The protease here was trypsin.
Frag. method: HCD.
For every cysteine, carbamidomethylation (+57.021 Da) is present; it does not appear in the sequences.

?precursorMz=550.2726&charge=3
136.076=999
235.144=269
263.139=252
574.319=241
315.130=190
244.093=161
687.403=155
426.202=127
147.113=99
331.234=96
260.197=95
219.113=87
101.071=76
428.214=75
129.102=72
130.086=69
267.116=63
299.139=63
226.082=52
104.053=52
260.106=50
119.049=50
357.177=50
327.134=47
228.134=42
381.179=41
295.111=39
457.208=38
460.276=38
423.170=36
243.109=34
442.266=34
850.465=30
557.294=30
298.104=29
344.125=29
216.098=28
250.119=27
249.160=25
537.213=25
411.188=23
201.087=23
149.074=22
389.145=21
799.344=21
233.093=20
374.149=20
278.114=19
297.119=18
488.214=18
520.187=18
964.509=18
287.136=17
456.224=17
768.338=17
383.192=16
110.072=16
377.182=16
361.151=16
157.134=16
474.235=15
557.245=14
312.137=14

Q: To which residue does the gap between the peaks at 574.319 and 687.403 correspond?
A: The peaks are 113.084 apart, matching leucine or isoleucine (L/I) with residue mass 113.084.

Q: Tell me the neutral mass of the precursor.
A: 1647.796 Da, the result of (m/z minus 1.00728) times 3.

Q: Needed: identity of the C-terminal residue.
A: The residue is lysine (K).

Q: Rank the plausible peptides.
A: {"VYYMQNYINEALK": "99%"}

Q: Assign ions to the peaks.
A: 101.071 imm(Q), 104.053 imm(M), 129.102 y1-H2O, 130.086 y1-NH3, 136.076 imm(Y), 147.113 y1, 201.087 int EA, 216.098 int NE-CO, 226.082 int NE-H2O, 228.134 int IN, 235.144 a2, 243.109 int QN, 244.093 int NE, 250.119 int NY-CO, 260.106 int MQ, 260.197 y2, 263.139 b2, 267.116 int YM-CO, 278.114 int NY, 295.111 int YM, 297.119 int NEA-H2O, 299.139 int YY-CO, 315.130 int NEA, 327.134 int YY, 331.234 y3, 357.177 int INE, 374.149 int MQN, 423.170 int YMQ, 426.202 b3, 428.214 int INEA, 442.266 y4-H2O, 460.276 y4, 537.213 int YMQN, 557.245 b4, 557.294 y5-NH3, 574.319 y5, 687.403 y6, 799.344 b6, 850.465 y7, 964.509 y8

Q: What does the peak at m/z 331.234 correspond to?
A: The ion y3 accounts for m/z 331.234: the last 3 residues (ALK), charge 1+.

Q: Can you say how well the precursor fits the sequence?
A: The mass error is -0.4 ppm, as the calculated m/z is 550.2728.